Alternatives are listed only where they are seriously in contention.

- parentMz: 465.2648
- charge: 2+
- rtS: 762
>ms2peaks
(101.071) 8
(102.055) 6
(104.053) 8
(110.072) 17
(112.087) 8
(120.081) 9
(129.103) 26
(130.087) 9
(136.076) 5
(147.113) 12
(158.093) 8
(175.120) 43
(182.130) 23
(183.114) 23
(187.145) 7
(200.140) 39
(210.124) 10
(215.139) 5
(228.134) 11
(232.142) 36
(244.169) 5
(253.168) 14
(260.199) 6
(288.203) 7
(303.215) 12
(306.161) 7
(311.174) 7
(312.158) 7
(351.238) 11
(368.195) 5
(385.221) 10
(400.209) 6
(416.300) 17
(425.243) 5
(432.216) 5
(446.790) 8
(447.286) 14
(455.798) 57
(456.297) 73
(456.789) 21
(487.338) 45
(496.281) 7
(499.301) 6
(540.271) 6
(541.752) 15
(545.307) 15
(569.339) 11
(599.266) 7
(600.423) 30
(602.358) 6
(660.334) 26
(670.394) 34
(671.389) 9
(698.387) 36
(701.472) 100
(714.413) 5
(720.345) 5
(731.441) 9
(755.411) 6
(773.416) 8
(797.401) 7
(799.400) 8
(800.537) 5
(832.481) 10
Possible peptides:
- LRDIAEGR	almost certain
Modifications: none | Elemental formula: C38H68N14O13 | Calculated mass: 928.5090 Da | From protein: Acetyl-coenzyme A synthetase (acsA, A0A8S0W2W4) | Protein positions: 615-622 | Protein's organism: Acididesulfobacillus acetoxydans | Precursor neutral mass: 928.515 Da
Peak identities: 175.120 -> y1, 698.387 -> b6, 232.142 -> y2, 670.394 -> a6, 660.334 -> y6, 545.307 -> y5, 253.168 -> b2-NH3, 569.339 -> b5, 385.221 -> b3, 158.093 -> y1-NH3, 112.087 -> imm R-NH3, 755.411 -> b7, 400.209 -> y7-NH3 2+, 102.055 -> imm E, 368.195 -> b3-NH3

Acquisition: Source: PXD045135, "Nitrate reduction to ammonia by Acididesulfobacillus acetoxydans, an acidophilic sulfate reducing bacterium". The specimen is from Acididesulfobacillus acetoxydans. Sample conditions: strain: DSM 29876; material: cells; medium: anoxic basal medium with glycerol and yeast extract; time: mid-exponential phase; treatment: sulfate as electron acceptor (20 mM sulfate). The digestion used trypsin. Setup: Orbitrap Exploris 480, HCD.